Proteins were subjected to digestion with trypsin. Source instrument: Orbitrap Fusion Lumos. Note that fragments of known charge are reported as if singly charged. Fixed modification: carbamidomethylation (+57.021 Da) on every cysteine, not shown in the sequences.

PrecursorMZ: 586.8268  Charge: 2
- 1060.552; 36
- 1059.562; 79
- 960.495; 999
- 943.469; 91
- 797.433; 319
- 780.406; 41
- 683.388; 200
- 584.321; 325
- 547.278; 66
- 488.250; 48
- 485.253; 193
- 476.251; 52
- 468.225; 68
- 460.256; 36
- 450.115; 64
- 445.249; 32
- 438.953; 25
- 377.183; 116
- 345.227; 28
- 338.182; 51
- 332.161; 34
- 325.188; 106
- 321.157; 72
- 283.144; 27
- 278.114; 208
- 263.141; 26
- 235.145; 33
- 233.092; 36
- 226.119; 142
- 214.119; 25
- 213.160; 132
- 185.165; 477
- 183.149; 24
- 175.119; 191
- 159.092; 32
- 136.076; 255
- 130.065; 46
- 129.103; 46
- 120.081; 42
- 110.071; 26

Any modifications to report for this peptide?
No, nothing to report.

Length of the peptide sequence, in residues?
It contains 9 residues.

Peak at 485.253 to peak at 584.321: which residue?
Observed difference: 99.068. Matching residue: valine (V). Residue mass: 99.068.

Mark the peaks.
120.081: imm(F); 136.076: imm(Y); 175.119: y1; 185.165: a2; 213.160: b2; 214.119: internal NV; 235.145: internal VY-CO; 263.141: internal VY; 278.114: internal YN; 321.157: y2-NH3; 338.182: y2; 377.183: internal VYN; 460.256: internal NVVF; 468.225: y3-NH3; 476.251: internal VYNV; 485.253: y3; 584.321: y4; 683.388: y5; 780.406: y6-NH3; 797.433: y6; 943.469: y7-NH3; 960.495: y7; 1059.562: y8

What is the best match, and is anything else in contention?
* LVYNVVFYR [0.99]

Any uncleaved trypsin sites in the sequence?
None.

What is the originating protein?
High affinity immunoglobulin gamma Fc receptor I (Fcgr1, P26151, Mus musculus), residues 141 to 149.

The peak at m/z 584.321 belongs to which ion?
The annotation at m/z 584.321 is y4, which stands for the last 4 residues (VFYR), charge 1+.